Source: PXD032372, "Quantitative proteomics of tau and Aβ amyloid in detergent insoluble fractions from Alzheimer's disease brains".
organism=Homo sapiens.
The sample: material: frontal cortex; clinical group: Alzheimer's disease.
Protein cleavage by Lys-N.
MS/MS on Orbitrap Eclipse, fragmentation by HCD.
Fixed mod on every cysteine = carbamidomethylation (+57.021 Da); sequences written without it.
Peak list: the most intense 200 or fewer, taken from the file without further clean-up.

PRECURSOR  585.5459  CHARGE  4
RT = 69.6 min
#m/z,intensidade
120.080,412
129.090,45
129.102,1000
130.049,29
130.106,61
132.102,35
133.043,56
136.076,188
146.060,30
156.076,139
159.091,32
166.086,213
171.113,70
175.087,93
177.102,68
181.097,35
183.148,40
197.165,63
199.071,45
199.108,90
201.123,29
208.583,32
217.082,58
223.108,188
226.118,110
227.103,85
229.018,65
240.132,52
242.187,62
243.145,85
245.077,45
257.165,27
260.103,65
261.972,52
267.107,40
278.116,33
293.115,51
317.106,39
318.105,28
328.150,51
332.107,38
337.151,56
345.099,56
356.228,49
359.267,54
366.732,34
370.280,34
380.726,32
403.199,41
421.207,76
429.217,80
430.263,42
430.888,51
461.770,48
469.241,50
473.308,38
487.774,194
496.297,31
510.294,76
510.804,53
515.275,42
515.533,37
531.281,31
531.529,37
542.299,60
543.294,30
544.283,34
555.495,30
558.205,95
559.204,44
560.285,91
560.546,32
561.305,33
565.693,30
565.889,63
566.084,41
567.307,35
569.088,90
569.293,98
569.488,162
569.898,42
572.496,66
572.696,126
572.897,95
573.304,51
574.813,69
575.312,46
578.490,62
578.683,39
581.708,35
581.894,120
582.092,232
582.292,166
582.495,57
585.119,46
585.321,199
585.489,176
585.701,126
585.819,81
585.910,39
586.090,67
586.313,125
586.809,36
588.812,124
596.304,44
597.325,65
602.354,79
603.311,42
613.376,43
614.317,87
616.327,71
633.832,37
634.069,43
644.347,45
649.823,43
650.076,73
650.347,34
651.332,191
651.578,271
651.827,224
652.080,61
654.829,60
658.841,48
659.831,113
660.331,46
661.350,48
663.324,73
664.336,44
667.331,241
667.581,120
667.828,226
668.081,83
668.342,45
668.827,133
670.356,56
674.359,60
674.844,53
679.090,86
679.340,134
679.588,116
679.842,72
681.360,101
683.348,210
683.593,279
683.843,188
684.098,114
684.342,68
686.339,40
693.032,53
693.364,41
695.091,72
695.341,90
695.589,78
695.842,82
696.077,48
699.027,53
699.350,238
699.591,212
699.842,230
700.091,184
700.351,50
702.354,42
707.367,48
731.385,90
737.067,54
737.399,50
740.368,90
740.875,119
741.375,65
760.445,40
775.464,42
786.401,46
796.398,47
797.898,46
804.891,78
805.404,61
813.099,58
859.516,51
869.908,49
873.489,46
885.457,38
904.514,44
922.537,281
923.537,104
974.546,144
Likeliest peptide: KIKIYEFPETDDEEENKLV
Chance of being right: 0.90
Runners-up: none
Monoisotopic mass: 2338.1580 Da
Bonds covered: 11 of 18
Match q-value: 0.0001
Observed mass: 2338.154 Da
Order taken from the database: K1-I2, I4-E6, T10-D12, K17-V19
Peaks accounted for: [(120.080, "imm(F)"), (136.076, "imm(Y)"), (242.187, "b(2)"), (359.267, "y(3)"), (370.280, "b(3)"), (461.770, "b(7)(2+)"), (473.308, "y(4)"), (510.294, "b(8)(2+)"), (574.813, "b(9)(2+)"), (575.312, "b(9)(2+) 13C"), (602.354, "y(5)"), (616.327, "b(10)-H2O(2+)"), (731.385, "y(6)"), (740.368, "b(12)(2+)"), (740.875, "b(12)(2+) 13C"), (741.375, "b(12)(2+) 13C2"), (775.464, "b(6)"), (804.891, "b(13)(2+)"), (904.514, "b(7)-H2O"), (922.537, "b(7)"), (923.537, "b(7) 13C")]